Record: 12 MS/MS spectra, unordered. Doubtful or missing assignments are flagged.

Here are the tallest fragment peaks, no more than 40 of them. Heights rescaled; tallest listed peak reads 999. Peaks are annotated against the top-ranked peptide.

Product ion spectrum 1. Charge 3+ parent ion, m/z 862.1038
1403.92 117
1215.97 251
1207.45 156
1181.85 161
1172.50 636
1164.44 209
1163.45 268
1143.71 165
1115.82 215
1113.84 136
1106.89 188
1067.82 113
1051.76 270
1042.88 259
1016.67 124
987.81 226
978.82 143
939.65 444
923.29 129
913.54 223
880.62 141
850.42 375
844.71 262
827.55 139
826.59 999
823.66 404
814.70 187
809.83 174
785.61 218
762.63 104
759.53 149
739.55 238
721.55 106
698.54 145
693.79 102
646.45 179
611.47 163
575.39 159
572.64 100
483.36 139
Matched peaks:
y4 483.36
y5 +Q 611.47
y6 +Q 739.55
y7 +S 826.59
y8 +L 939.65
y9 +Q 1067.82
y10 +N 1181.85
b10 1143.71
b10 2+ 572.64
b12 +FL 1403.92
b13 2+ +N 759.53
b14 2+ +Q 823.66
b17 2+ +LSQ 987.81
b18 2+ +Q 1051.76
b19 2+ +Q 1115.82
b20 2+ +L 1172.50
b21 2+ +S 1215.97
y14-H2O 2+ 844.71
b14-H2O 2+ 814.70
b17-H2O 2+ 978.82
b19-H2O 2+ 1106.89
y12 2+ or y6-H2O 721.55
y7 13C 827.55
Leading candidate: GVDNNK[Label:13C(6)15N(2)]DQTYFLNQLSQQQLSK[Label:13C(6)15N(2)] [high]
Modifications: a heavy SILAC label on K6 and a heavy SILAC label on K22; Molecular formula: C98[13C]12H174N28[15N]4O39; Calculated monoisotopic mass: 2583.2900 Da; Precursor mass error: -0.2 ppm; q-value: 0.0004; Species: Staphylococcus aureus

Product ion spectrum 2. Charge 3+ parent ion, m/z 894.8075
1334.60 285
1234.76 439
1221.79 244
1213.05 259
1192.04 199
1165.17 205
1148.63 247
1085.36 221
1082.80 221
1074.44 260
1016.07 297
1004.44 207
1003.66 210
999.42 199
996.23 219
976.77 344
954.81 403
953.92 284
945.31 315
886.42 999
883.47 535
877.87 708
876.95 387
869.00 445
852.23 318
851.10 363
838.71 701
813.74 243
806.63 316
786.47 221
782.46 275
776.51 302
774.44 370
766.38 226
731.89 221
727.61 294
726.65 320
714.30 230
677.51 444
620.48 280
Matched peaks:
y5 620.48
y6 +G 677.51
y7 +V 776.51
b15 2+ 726.65
b21 2+ 1003.66
b20-H2O 2+ 945.31
Leading candidate: GPSASLLVQNGTLNVGDAIVVGNTYGR[Label:13C(6)15N(4)] [very low] or QVSVGKDVYLYGTINNRTGWVNAK [very low]

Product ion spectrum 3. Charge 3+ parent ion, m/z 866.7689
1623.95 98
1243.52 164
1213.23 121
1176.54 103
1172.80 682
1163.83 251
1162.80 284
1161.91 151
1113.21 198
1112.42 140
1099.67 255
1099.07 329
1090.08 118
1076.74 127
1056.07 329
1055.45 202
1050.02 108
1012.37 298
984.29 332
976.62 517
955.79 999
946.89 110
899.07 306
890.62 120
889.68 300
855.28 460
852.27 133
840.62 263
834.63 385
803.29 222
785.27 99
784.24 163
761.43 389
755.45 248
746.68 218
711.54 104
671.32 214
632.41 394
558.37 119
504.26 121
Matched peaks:
y4 504.26
y5 +Q 632.41
y6 +E 761.43
y7 +Q 889.68
y8 +S 976.62
y10 +SL 1176.54
y13 2+ +FKD 784.24
y14 2+ +T 834.63
y15 2+ +E 899.07
y16 2+ +L 955.79
y17 2+ +I 1012.37
y18 2+ +S 1055.45
y19 2+ +S 1099.07
y20 2+ +F 1172.80
b13 2+ 755.45
b15 2+ +LS 855.28
b17 2+ +QE 984.29
b19 2+ +QE 1112.42
b5-H2O 558.37
b6-H2O 671.32
b13-H2O 2+ 746.68
b14-H2O 2+ 803.29
y7 13C 890.62
Leading candidate: [Delta:H(2)C(2)]-IDFSSILETFKDSLSQEQEVTR [low]

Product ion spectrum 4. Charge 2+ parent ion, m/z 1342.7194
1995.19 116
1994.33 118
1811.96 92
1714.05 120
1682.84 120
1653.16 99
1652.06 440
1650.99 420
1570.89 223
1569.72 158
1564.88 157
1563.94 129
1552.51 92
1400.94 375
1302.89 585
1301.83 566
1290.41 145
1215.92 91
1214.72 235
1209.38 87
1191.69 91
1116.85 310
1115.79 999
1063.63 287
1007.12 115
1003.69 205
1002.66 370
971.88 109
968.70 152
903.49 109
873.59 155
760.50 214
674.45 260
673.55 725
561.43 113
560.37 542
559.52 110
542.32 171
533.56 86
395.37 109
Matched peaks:
y5 559.52
y7 +SN 760.50
y8 +L 873.59
y9 +E 1002.66
y10 +I 1115.79
y11 +V 1214.72
y12 +S 1301.83
y13 +V 1400.94
y14 +Y 1563.94
y15 +S 1650.99
b5 560.37
b16 1811.96
b5-H2O or y5-NH3 542.32
y6 or b6 673.55
b5 13C 561.43
y9 13C 1003.69
y10 13C 1116.85
y15 13C 1652.06
Leading candidate: IADFLIPTYSYVSVIELSNYLAGK[Label:13C(6)15N(2)] [high]
Modifications: a heavy SILAC label on K24; Molecular formula: C121[13C]6H194N24[15N]2O37; Calculated monoisotopic mass: 2683.4240 Da; Precursor mass error: +0.1 ppm; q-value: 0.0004; Species: Staphylococcus aureus

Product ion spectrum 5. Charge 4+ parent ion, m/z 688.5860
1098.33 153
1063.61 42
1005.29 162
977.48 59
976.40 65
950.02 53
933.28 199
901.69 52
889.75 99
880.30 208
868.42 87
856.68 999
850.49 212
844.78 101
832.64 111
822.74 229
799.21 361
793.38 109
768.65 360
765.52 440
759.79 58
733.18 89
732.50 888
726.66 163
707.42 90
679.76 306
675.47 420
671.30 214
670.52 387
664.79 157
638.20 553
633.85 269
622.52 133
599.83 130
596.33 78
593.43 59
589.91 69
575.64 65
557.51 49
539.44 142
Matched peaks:
y15 2+ 832.64
y16 2+ +N 889.75
y16 3+ 593.43
y17 2+ +S 933.28
y17 3+ 622.52
y18 2+ +S 976.40
y19 2+ +G 1005.29
y19 3+ 670.52
y21 2+ +GE 1098.33
y21 3+ 732.50
y22 3+ +V 765.52
y23 3+ +T 799.21
y25 3+ +TA 856.68
b6 557.51
b18 2+ 901.69
b6-H2O 539.44
b7-H2O 596.33
y14 2+ or b16 2+ 768.65
y26 3+ or y16-H2O 2+ 880.30
Leading candidate: IATATVGEGSSNQGDFHEGLNFAGVHK[Label:13C(6)15N(2)] [high]
Modifications: a heavy SILAC label on K27; Molecular formula: C112[13C]6H179N33[15N]2O41; Calculated monoisotopic mass: 2750.3140 Da; Precursor mass error: +0.3 ppm; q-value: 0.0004; Species: Staphylococcus aureus

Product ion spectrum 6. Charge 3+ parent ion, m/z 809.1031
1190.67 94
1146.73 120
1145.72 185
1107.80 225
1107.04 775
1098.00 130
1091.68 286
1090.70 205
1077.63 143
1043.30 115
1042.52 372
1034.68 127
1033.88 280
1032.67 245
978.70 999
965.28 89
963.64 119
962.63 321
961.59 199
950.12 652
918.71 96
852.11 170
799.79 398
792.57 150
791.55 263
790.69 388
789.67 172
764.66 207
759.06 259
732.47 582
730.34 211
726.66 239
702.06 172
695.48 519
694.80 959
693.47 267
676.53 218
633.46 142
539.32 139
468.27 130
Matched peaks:
y14 2+ 852.11
y16 2+ +PV 950.12
y17 2+ +G 978.70
y18 2+ +Q 1042.52
y18 3+ 695.48
y19 2+ +E 1107.04
Leading candidate: VIEQGPVTQVFENPQHTVTK[Label:13C(6)15N(2)]R[Label:13C(6)15N(4)] [fairly high]
Modifications: a heavy SILAC label on K20 and a heavy SILAC label on R21; Molecular formula: C94[13C]12H171N25[15N]6O33; Calculated monoisotopic mass: 2424.2880 Da; Precursor mass error: -0.2 ppm; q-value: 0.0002; Species: Staphylococcus aureus

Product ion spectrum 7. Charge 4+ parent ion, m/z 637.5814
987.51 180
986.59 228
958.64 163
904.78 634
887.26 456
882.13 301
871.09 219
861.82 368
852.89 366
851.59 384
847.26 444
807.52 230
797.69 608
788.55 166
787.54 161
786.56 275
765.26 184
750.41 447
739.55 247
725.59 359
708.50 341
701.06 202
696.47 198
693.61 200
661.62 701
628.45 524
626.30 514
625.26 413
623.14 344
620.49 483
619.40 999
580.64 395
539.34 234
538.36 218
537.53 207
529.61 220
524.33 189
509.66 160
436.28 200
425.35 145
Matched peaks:
y5 539.34
y6 +S 626.30
y7 +L 739.55
y14 2+ 797.69
y15 2+ +F 871.09
b6 708.50
b7 +V 807.52
b15 2+ 904.78
Leading candidate: K[Label:13C(6)15N(2)]DVVEEVFDDR[Label:13C(6)15N(4)]DEVDLSTALVK[Label:13C(6)15N(2)] [fairly high]
Modifications: a heavy SILAC label on K1, a heavy SILAC label on R11 and a heavy SILAC label on K22; Molecular formula: C91[13C]18H177N19[15N]8O41; Calculated monoisotopic mass: 2546.2962 Da; Precursor mass error: +0.1 ppm; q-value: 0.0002; Species: Staphylococcus aureus

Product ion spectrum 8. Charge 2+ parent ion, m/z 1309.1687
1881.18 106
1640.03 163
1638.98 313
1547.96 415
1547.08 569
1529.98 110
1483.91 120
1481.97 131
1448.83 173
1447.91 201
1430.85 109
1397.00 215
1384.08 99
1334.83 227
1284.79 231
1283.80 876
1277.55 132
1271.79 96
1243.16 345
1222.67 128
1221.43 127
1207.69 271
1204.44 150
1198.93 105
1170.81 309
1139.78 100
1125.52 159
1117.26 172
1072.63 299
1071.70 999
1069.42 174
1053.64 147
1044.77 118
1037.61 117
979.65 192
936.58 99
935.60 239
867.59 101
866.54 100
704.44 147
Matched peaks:
y8 935.60
y9 +K[Label:13C(6)15N(2)] 1071.70
y10 +V 1170.81
y11 +I 1283.80
y12 +I 1397.00
y14 +NQ 1638.98
y16 +EI 1881.18
b7 866.54
b8 +I 979.65
b11 +NQI 1334.83
b12 +I 1447.91
b13 +V 1547.08
b18 2+ 1069.42
y9-H2O 1053.64
b12-NH3 1430.85
b13-NH3 1529.98
y8 13C 936.58
y9 13C 1072.63
y11 13C 1284.79
b12 13C 1448.83
b13 13C 1547.96
y14 13C 1640.03
Leading candidate: M[Oxidation]SQVFQEINQIIVK[Label:13C(6)15N(2)]PLDEIYAD [fairly high]
Modifications: oxidation on M1 and a heavy SILAC label on K14; Molecular formula: C111[13C]6H185N25[15N]2O38S; Calculated monoisotopic mass: 2616.3237 Da; Precursor mass error: -0.3 ppm; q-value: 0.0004; Species: Staphylococcus aureus

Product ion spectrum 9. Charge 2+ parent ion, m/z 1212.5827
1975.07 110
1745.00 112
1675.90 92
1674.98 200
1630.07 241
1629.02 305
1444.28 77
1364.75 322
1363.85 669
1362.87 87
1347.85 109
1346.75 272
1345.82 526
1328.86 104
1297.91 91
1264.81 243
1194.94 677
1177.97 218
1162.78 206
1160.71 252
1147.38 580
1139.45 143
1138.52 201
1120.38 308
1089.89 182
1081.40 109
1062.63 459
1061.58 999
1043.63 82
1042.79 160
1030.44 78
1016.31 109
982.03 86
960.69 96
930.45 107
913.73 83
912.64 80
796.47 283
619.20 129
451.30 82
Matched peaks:
y5 619.20
y9 1061.58
y10 +V 1160.71
y14 1629.02
y19 2+ 1120.38
b4 451.30
b7 +TED 796.47
b11 1264.81
b12 +V 1363.85
b15 +PTI 1674.98
b17 2+ +MN 960.69
b19 2+ +EE 1089.89
b20 2+ +D 1147.38
b12-H2O 1345.82
y9 13C 1062.63
b12 13C 1364.75
y14 13C 1630.07
b15 13C 1675.90
Leading candidate: NAK[Label:13C(6)15N(2)]ETEDGQFK[Label:13C(6)15N(2)]VPTIMNEEDL [high]
Modifications: a heavy SILAC label on K3 and a heavy SILAC label on K11; Molecular formula: C90[13C]12H162N22[15N]4O39S; Calculated monoisotopic mass: 2423.1497 Da; Precursor mass error: +0.5 ppm; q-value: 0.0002; Species: Staphylococcus aureus

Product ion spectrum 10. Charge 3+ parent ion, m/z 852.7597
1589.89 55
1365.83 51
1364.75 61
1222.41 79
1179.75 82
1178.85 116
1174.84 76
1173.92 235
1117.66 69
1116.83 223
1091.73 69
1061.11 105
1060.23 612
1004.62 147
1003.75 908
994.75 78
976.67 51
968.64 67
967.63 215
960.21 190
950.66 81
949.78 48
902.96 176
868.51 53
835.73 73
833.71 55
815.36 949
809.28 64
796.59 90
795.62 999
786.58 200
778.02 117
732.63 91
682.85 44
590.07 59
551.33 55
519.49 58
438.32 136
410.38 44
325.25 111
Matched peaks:
y4 519.49
y6 +NV 732.63
y8 +ED 976.67
y9 +D 1091.73
y10 +S 1178.85
y10 2+ 590.07
y12 +GE 1364.75
y12 2+ 682.85
y14 +PQ 1589.89
y14 2+ 795.62
y17 2+ +DDV 960.21
y18 2+ +S 1003.75
y19 2+ +I 1060.23
y20 2+ +L 1116.83
y21 2+ +N 1173.92
y22 2+ +P 1222.41
y22 3+ 815.36
b3 +IPN 325.25
b4 +L 438.32
b5 +I 551.33
b8 +SDD 868.51
b9 +V 967.63
y14-H2O 2+ 786.58
y18-H2O 2+ 994.75
b9-H2O 949.78
b9-NH3 950.66
a4 410.38
b9 13C 968.64
y10 13C 1179.75
y12 13C 1365.83
Leading candidate: IPNLISDDVPQGESDEDNVEVK[Label:13C(6)15N(2)]K[Label:13C(6)15N(2)] [high]
Modifications: a heavy SILAC label on K22 and a heavy SILAC label on K23; Molecular formula: C95[13C]12H174N24[15N]4O43; Calculated monoisotopic mass: 2555.2574 Da; Precursor mass error: -0.0 ppm; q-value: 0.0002; Species: Staphylococcus aureus

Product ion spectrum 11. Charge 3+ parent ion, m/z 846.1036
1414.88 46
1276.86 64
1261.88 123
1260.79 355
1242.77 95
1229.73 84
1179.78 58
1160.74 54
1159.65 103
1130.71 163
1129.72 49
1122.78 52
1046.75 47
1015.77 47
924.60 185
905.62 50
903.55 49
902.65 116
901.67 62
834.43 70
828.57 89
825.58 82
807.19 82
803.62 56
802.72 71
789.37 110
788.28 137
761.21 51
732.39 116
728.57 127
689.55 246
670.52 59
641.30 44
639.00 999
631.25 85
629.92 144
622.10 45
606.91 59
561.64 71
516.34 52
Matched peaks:
y4 516.34
y6 +PD 728.57
y8 +PV 924.60
y10 +PT 1122.78
y11 +G 1179.78
y12 +P 1276.86
y12 2+ 639.00
y13 2+ +T 689.55
b9 1159.65
b10 +T 1260.79
b12 +PG 1414.88
b14 2+ +PT 807.19
y12-H2O 2+ 629.92
b10-H2O 1242.77
b11-H2O 2+ 670.52
y5 or b10 2+ 631.25
b9 13C 1160.74
b10 13C 1261.88
Leading candidate: MYYHQPLLLTPGPTPVPDAIM[Oxidation]R[Label:13C(6)15N(4)] [fairly high]
Modifications: oxidation on M21 and a heavy SILAC label on R22; Molecular formula: C110[13C]6H180N24[15N]4O31S2; Calculated monoisotopic mass: 2535.2893 Da; Precursor mass error: -0.1 ppm; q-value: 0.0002; Species: Staphylococcus aureus

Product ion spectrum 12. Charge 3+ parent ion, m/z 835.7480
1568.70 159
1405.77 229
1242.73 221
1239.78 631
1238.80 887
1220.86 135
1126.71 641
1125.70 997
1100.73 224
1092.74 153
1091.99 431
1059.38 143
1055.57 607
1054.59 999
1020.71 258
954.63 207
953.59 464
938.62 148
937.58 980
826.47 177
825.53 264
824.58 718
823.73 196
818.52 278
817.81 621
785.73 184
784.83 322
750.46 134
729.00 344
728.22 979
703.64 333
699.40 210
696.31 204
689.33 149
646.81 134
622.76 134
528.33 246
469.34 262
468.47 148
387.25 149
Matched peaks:
y9 937.58
y9 2+ 469.34
y10 +Y 1100.73
b11 1242.73
b12 +Y 1405.77
b12 2+ 703.64
b13 +Y 1568.70
b13 2+ 784.83
b18 2+ 1020.71
b14-H2O 2+ 824.58
y9 13C 938.62
Leading candidate: EAISAHLDELYYYPETGSPTLK[Label:13C(6)15N(2)] [low]

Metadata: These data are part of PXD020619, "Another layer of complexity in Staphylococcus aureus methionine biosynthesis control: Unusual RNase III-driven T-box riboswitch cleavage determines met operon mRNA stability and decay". The specimen is from Staphylococcus aureus subsp. aureus str. Newman. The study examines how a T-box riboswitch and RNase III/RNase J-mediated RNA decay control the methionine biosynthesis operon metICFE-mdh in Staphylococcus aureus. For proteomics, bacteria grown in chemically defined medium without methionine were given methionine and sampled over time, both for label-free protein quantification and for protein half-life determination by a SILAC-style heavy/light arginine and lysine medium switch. The peptides come from proteins digested with trypsin. Fragment masses are of low resolution, good to about 0.5 m/z.